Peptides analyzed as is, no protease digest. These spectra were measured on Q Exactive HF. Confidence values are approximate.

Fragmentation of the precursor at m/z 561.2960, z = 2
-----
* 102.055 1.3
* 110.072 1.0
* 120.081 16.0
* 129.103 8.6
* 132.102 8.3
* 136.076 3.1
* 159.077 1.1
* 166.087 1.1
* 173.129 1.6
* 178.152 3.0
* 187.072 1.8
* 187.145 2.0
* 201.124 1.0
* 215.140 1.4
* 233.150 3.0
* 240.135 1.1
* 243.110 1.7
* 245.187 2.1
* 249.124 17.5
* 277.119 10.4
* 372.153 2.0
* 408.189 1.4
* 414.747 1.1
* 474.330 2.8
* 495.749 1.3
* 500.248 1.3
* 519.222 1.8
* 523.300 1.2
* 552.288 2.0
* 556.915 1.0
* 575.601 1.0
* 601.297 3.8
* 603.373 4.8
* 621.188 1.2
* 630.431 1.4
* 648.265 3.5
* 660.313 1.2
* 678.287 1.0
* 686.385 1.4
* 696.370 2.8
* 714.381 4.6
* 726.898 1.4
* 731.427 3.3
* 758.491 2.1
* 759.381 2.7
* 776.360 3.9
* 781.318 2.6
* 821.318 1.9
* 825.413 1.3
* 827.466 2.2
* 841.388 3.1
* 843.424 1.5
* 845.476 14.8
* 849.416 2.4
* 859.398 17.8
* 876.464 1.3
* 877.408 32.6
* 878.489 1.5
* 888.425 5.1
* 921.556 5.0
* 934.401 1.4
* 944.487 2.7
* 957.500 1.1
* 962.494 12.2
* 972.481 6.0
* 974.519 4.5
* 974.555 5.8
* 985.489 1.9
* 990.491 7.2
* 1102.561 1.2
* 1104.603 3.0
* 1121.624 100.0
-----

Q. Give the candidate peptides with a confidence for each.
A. FENQEKTIL
Probability correct: 99%

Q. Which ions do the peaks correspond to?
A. {"132.102": "y1", "245.187": "y2", "474.330": "y4", "603.373": "y5", "731.427": "y6", "845.476": "y7", "974.519": "y8", "277.119": "b2", "519.222": "b4", "648.265": "b5", "776.360": "b6", "877.408": "b7", "990.491": "b8", "495.749": "b8^2", "827.466": "y7-H2O", "957.500": "y8-NH3", "859.398": "b7-H2O", "972.481": "b8-H2O", "249.124": "a2", "849.416": "a7", "962.494": "a8", "552.288": "p-H2O^2", "187.145": "int TI-CO", "215.140": "int TI", "243.110": "int NQ", "372.153": "int ENQ", "500.248": "int NQEK", "102.055": "imm E", "120.081": "imm F"}